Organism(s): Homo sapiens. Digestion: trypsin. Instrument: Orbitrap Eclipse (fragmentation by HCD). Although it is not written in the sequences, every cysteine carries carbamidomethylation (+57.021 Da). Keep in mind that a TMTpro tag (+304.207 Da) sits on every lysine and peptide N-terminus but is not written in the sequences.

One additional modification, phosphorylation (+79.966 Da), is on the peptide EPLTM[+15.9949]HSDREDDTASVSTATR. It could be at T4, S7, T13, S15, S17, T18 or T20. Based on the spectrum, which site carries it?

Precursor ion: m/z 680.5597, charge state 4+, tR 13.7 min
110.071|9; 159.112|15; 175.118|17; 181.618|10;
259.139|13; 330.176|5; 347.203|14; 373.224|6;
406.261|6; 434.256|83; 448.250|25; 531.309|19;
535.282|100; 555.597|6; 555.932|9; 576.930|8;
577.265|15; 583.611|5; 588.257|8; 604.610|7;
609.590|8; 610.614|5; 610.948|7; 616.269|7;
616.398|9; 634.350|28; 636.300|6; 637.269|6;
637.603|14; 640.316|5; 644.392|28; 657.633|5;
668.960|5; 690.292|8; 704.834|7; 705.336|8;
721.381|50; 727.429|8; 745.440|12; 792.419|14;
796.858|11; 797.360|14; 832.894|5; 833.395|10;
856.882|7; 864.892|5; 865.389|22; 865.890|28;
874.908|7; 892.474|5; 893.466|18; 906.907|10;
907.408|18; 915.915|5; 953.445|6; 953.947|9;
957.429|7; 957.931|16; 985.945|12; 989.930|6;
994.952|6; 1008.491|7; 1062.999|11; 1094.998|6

Checked against b4 at 745.440 and b5 at 892.474: S7 fits, no fit for T4. Fits S7, not T13: b12+++ at 609.590, y9 at 893.466 and y10 at 1008.491. The site that agrees with y7 at 721.381, y8 at 792.419 and y9 at 893.466 is S7 and not S15. The site is S7: EPLTM[+15.9949]HS[+79.9663]DREDDTASVSTATR.

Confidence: 99%
Fragment ions:
110.071 → Imm-H
175.118 → y1
259.139 → y2-NH3
330.176 → y3-NH3
347.203 → y3
406.261 → a1
434.256 → b1
448.250 → y4
531.309 → b2
535.282 → y5
609.590 → b12+++
616.398 → a3
634.350 → y6
644.392 → b3
704.834 → y13++
705.336 → y13++ isotope
721.381 → y7
727.429 → b4-H2O
745.440 → b4
792.419 → y8
796.858 → y15-H3PO4++
797.360 → y15-H3PO4++ isotope
864.892 → b12-H3PO4++
865.389 → y16-H3PO4++
865.890 → y16-H3PO4++ isotope
892.474 → b5
893.466 → y9
1008.491 → y10